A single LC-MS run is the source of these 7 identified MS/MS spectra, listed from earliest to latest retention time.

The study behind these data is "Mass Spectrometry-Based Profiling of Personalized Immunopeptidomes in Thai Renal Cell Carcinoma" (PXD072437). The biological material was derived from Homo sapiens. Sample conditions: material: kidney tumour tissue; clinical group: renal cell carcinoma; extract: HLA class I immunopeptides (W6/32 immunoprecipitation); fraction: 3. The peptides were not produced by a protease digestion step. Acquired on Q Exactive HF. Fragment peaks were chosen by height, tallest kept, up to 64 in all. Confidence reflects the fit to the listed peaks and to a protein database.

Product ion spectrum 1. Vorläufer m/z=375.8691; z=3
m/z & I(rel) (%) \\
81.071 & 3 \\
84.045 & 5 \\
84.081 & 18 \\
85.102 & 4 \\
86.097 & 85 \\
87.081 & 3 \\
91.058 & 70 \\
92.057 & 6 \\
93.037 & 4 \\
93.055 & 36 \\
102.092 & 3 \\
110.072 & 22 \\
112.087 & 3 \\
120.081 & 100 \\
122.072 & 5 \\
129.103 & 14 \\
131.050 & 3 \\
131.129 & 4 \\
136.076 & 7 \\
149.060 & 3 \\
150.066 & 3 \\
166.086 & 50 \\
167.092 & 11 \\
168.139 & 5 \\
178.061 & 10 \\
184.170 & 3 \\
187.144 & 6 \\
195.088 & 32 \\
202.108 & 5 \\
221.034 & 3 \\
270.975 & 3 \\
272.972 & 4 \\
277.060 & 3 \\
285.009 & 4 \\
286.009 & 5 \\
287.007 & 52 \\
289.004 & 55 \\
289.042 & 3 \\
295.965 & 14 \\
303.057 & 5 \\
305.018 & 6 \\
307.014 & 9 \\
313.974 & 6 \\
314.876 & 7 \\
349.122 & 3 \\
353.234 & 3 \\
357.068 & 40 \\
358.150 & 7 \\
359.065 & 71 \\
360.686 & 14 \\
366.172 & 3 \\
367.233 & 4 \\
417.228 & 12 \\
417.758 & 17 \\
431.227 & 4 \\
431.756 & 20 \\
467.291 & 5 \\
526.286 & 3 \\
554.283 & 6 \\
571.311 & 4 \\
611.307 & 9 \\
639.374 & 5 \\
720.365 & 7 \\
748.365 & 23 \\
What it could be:
#1 GHYPRHIVF | secure
Modified residues: none
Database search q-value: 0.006
From protein: Phosphatidylinositol-3,5-bisphosphate 3-phosphatase MTMR14 (MTMR14, Q8NCE2)
Assignments:
166.086 → y1 +F
195.088 → b2 +GH
358.150 → b3 +Y
611.307 → b5 +PR
748.365 → b6 +H
431.227 → b7++ +I
366.172 → b6-NH3++
167.092 → a2
720.365 → a6
554.283 → internal-HYPR
86.097 → L/I immonium
110.072 → H immonium
112.087 → R-NH3 immonium
120.081 → F immonium
136.076 → Y immonium

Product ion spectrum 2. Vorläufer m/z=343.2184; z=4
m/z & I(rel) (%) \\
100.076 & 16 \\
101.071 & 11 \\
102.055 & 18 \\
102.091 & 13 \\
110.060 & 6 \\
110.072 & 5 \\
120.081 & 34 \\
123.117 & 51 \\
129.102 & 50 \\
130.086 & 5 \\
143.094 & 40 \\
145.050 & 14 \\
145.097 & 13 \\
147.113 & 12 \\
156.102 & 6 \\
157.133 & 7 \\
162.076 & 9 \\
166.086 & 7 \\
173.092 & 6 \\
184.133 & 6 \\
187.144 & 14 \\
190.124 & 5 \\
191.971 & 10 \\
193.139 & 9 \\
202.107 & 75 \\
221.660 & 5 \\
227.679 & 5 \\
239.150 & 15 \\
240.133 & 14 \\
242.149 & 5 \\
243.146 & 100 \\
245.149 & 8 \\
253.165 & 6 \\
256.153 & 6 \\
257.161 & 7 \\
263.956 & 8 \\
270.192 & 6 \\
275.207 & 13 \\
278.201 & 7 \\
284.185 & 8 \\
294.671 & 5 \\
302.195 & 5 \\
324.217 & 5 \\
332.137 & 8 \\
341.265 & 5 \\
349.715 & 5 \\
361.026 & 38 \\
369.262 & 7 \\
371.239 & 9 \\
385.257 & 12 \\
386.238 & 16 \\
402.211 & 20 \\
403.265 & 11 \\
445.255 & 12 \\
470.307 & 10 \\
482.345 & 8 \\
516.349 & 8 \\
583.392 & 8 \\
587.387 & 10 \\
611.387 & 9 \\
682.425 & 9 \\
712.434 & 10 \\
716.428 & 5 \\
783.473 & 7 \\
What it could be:
#1 ATIRVLEAIQKK | probable
Modified residues: none
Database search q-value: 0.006
From protein: Paired amphipathic helix protein Sin3a (SIN3A, Q96ST3)
Assignments:
147.113 → y1 +K
275.207 → y2 +K
403.265 → y3 +Q
516.349 → y4 +I
587.387 → y5 +A
716.428 → y6 +E
173.092 → b2 +AT
783.473 → b7
129.102 → y1-H2O
130.086 → y1-NH3
385.257 → y3-H2O
386.238 → y3-NH3
349.715 → y6-H2O++
145.097 → a2
101.071 → Q immonium
102.055 → E immonium

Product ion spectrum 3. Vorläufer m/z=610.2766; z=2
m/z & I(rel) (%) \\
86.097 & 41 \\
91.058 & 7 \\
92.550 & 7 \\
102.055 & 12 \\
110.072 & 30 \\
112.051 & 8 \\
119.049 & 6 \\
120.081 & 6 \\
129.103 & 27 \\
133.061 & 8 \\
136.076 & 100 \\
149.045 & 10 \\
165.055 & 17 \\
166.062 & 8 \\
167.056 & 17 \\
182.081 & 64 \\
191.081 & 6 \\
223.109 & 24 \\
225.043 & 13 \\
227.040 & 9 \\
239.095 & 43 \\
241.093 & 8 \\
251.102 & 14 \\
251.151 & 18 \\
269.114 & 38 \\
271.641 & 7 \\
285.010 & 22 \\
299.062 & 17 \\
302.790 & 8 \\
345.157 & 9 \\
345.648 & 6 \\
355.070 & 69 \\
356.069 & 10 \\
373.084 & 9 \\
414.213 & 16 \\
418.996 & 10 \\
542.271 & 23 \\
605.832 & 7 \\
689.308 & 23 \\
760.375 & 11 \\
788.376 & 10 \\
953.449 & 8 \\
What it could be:
#1 IHYQM[Oxidation]VYSY | secure
Modified residues: oxidation on M5
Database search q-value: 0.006
From protein: ER membrane protein complex subunit 1 (EMC1, Q8N766)
Assignments:
182.081 → y1 +Y
269.114 → y2 +S
251.151 → b2 +IH
414.213 → b3 +Y
542.271 → b4 +Q
271.641 → b4++
689.308 → b5 +M[Oxidation]
345.157 → b5++
788.376 → b6 +V
251.102 → y2-H2O
86.097 → L/I immonium
110.072 → H immonium
136.076 → Y immonium

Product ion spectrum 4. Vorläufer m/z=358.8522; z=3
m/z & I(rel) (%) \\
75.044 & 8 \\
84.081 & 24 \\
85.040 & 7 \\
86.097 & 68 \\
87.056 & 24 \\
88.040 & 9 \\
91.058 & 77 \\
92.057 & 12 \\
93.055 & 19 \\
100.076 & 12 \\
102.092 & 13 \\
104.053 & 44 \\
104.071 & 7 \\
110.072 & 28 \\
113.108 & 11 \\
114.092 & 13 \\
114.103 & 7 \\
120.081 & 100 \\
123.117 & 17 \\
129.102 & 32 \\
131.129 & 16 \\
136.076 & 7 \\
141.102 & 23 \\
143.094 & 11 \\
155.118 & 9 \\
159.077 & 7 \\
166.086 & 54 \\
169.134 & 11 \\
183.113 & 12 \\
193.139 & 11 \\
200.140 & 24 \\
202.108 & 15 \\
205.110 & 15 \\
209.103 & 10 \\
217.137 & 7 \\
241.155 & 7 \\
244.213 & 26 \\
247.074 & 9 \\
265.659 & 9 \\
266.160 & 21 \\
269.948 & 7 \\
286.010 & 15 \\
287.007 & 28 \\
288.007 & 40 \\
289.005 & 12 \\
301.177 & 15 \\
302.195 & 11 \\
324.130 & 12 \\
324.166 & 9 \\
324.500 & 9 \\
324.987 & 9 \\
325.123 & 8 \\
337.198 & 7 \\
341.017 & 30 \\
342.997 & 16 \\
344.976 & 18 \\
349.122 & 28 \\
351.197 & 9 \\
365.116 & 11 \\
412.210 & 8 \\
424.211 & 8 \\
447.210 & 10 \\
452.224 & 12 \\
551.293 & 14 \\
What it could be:
#1 NLMDAHKVF | probable
Modified residues: none
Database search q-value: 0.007
From protein: Microtubule-actin cross-linking factor 1, isoforms 6/7 (MACF1, O94854)
Assignments:
166.086 → y1 +F
265.659 → y4++ +HKV
301.177 → y5++ +A
424.211 → y7++ +MD
87.056 → a1
200.140 → a2
324.130 → internal-DAH
337.198 → internal-AHK
452.224 → internal-DAHK
84.081 → K-NH3 immonium
86.097 → L/I immonium
88.040 → D immonium
104.053 → M immonium
110.072 → H immonium
120.081 → F immonium

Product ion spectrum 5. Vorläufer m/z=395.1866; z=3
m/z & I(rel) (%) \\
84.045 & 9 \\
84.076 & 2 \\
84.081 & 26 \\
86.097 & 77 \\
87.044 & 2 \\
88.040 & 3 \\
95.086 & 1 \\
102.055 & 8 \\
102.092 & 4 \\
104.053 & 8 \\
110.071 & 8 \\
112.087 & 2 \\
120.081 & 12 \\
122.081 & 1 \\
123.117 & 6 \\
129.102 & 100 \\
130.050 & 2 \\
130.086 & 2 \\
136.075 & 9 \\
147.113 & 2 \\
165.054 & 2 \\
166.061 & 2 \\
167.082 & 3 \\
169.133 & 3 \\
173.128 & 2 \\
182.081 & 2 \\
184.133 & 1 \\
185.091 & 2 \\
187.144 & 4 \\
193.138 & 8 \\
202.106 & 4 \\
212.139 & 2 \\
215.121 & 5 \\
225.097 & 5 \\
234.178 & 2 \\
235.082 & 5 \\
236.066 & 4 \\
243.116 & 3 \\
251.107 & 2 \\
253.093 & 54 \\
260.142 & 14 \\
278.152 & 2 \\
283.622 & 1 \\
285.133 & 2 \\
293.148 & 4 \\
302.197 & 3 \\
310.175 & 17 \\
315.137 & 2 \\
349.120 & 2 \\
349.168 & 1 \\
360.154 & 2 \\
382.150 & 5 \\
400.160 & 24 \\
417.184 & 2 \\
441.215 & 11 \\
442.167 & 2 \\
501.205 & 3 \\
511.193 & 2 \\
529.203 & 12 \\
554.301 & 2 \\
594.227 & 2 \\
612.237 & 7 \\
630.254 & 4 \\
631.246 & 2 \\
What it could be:
#1 DHFETIMKY | secure
Modified residues: none
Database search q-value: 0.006
From protein: Bifunctional glutamate/proline--tRNA ligase (EPRS1, P07814)
Assignments:
182.081 → y1 +Y
310.175 → y2 +K
441.215 → y3 +M
554.301 → y4 +I
253.093 → b2 +DH
400.160 → b3 +F
529.203 → b4 +E
630.254 → b5 +T
293.148 → y2-NH3
235.082 → b2-H2O
382.150 → b3-H2O
511.193 → b4-H2O
612.237 → b5-H2O
88.040 → a1
225.097 → a2
501.205 → a4
260.142 → internal-MK
285.133 → internal-HF
84.045 → E-H2O immonium
84.081 → K-NH3 immonium
86.097 → L/I immonium
102.055 → E immonium
104.053 → M immonium
110.071 → H immonium
120.081 → F immonium
136.075 → Y immonium

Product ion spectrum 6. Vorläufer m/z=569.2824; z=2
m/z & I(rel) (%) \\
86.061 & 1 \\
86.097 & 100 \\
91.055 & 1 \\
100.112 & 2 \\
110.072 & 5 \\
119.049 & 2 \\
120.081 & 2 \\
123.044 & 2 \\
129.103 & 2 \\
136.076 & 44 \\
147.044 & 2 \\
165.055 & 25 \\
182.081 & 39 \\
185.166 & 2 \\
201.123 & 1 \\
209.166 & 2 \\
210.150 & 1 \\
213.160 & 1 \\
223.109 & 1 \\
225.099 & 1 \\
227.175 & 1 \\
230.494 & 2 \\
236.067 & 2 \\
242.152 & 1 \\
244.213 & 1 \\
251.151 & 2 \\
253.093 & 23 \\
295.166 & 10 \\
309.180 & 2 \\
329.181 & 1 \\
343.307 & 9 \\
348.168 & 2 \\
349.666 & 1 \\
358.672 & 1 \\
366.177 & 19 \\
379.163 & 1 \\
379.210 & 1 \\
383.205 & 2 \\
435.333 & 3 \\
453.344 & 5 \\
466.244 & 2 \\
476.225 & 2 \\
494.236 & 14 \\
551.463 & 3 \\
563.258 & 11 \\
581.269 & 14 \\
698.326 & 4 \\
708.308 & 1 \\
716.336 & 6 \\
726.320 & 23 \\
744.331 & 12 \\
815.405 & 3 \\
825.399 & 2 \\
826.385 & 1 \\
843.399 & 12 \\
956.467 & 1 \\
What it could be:
#1 DHLQSYVIY | secure
Modified residues: none
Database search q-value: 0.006
From protein: Exocyst complex component 1 (EXOC1, Q9NV70)
Assignments:
182.081 → y1 +Y
295.166 → y2 +I
253.093 → b2 +DH
366.177 → b3 +L
494.236 → b4 +Q
581.269 → b5 +S
744.331 → b6 +Y
843.399 → b7 +V
348.168 → b3-H2O
476.225 → b4-H2O
563.258 → b5-H2O
726.320 → b6-H2O
225.099 → a2
466.244 → a4
716.336 → a6
815.405 → a7
185.166 → internal-VI-CO
213.160 → internal-VI
242.152 → internal-LQ
251.151 → internal-HL
329.181 → internal-LQS
379.163 → internal-QSY
379.210 → internal-HLQ
86.097 → L/I immonium
110.072 → H immonium
136.076 → Y immonium

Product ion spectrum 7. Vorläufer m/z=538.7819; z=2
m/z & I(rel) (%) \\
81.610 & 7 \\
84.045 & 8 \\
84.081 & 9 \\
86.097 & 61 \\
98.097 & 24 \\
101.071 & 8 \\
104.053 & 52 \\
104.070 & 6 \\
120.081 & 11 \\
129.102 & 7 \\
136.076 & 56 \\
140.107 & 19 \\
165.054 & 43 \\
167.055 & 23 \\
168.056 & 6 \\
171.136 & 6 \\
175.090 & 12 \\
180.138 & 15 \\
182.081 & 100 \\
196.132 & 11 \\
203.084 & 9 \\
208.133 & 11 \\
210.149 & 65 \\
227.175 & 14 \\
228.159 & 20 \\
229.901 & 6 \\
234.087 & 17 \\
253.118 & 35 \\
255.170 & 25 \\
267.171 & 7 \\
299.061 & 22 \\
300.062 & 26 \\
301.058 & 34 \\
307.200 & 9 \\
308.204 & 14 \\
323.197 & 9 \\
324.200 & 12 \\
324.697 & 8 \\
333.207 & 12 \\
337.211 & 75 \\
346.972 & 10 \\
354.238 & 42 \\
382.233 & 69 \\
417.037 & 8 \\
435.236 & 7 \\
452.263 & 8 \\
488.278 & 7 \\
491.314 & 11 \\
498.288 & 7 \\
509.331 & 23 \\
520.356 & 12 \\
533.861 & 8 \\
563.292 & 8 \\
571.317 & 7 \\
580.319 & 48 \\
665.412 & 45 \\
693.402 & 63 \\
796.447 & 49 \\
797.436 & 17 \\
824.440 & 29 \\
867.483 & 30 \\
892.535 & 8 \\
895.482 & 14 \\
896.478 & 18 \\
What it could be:
#1 [Gln->pyro-Glu]-QLRAQIMAY | secure
Modified residues: cyclisation to pyroglutamate on the N-terminus
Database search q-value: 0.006
From protein: SWI/SNF-related matrix-associated actin-dependent regulator of chromatin subfamily A member 4 (SMARCA4, P51532)
Assignments:
182.081 → y1 +Y
253.118 → y2 +A
452.263 → b4
580.319 → b5 +Q
693.402 → b6 +I
824.440 → b7 +M
895.482 → b8 +A
435.236 → b4-NH3
563.292 → b5-NH3
84.045 → a1
665.412 → a6
796.447 → a7
867.483 → a8
86.097 → L/I immonium
101.071 → Q immonium
104.053 → M immonium
136.076 → Y immonium